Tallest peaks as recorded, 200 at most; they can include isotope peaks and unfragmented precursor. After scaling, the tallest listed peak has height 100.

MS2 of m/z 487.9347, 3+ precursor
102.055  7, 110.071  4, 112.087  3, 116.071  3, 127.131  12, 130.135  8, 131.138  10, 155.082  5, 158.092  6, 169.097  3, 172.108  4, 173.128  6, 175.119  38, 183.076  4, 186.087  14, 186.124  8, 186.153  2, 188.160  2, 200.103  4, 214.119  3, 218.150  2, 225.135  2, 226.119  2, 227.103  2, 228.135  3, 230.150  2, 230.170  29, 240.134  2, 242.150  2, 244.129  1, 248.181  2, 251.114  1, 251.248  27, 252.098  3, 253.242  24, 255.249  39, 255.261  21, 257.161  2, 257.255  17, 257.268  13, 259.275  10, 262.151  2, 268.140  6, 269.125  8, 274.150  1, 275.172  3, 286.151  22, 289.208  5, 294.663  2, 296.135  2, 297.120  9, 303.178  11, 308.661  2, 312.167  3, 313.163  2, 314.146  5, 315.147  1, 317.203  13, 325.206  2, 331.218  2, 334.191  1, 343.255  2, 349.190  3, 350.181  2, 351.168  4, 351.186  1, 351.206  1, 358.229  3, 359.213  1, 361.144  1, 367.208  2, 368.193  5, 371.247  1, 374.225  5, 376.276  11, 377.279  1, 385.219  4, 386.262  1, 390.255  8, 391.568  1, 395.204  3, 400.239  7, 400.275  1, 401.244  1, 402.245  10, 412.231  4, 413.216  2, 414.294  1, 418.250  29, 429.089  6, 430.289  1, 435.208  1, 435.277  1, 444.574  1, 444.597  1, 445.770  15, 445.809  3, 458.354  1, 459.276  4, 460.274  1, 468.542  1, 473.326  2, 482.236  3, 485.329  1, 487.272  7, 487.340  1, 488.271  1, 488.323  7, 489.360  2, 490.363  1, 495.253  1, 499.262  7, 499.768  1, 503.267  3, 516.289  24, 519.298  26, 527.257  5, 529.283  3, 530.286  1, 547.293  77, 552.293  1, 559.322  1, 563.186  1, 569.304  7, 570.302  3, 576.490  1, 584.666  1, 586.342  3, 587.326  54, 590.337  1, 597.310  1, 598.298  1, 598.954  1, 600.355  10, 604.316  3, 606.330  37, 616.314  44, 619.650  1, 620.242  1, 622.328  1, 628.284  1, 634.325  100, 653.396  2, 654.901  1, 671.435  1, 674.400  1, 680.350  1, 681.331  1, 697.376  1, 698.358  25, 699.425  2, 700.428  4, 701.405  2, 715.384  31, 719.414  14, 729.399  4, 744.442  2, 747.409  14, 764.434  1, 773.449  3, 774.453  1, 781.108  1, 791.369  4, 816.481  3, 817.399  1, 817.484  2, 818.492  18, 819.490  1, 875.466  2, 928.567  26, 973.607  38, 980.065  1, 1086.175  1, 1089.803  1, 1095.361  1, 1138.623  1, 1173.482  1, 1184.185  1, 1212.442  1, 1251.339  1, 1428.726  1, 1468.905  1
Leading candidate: [TMT6plex]-STESLQANVQR [firm, 99%]
Chemical formula: C57[13C]4H105N18[15N]O22; Precursor error: +2.5 ppm; Share of listed intensity explained: 58%; Cleavages seen: 10 of 10; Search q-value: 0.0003; Source protein: 60S ribosomal protein L13 (A0A3Q2DCX1); Protein positions: 106-116; Neutral mass: 1460.782 Da
Identified fragments: 102.055: imm(E) | 112.087: imm(R-NH3) | 127.131: reporter ion | 130.135: reporter ion | 131.138: reporter ion | 158.092: y1-NH3 | 172.108: int(QA-CO) | 175.119: y1 | 186.087: int(AN) | 186.124: int(NV-CO) | 200.103: int(QA) | 214.119: int(NV) | 228.135: int(VQ) | 230.170: whole tag | 242.150: int(LQ) | 286.151: y2-NH3 | 289.208: a1 | 303.178: y2 | 314.146: int(QAN) | 315.147: int(QAN) M+1 | 317.203: b1 | 385.219: y3-NH3 | 390.255: a2 | 400.239: b2-H2O | 401.244: b2-H2O M+1 | 402.245: y3 | 413.216: int(QANV) | 418.250: b2 | 499.262: y4-NH3 | 516.289: y4 | 519.298: a3 | 529.283: b3-H2O | 530.286: b3-H2O M+1 | 547.293: b3 | 587.326: y5 | 606.330: a4 | 616.314: b4-H2O | 634.325: b4 | 698.358: y6-NH3 | 715.384: y6 | 719.414: a5 | 729.399: b5-H2O | 747.409: b5 | 875.466: b6

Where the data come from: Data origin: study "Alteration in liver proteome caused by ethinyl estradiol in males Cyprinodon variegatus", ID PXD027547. The specimen is from Cyprinodon variegatus. Proteins were digested with trypsin. The peptides were measured on LTQ Orbitrap Elite.